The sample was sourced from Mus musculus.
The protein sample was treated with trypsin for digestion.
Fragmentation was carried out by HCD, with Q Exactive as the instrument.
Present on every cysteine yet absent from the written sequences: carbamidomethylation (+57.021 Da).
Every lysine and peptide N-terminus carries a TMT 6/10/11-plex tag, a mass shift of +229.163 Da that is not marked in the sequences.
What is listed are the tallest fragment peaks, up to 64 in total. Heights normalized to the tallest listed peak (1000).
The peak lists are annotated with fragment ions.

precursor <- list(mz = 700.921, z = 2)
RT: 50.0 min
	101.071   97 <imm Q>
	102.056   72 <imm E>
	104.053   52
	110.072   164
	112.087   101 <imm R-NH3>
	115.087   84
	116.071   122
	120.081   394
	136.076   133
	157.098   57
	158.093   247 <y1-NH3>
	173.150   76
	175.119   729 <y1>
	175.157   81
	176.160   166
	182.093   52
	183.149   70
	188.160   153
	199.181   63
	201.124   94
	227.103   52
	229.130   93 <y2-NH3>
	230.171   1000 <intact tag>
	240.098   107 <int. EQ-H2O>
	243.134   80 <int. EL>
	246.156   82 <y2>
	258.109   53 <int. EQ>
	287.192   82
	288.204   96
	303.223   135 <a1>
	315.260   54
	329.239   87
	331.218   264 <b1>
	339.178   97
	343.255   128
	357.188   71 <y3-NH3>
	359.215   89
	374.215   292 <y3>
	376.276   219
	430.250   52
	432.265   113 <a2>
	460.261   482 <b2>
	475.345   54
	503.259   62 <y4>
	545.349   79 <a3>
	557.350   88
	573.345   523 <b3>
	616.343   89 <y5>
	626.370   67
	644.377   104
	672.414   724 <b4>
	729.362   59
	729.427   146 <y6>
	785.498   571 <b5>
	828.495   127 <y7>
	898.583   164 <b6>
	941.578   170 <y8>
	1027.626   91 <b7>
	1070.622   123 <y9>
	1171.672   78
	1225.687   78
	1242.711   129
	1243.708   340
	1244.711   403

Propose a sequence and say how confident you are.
{"TELVLLEQAR": 0.99}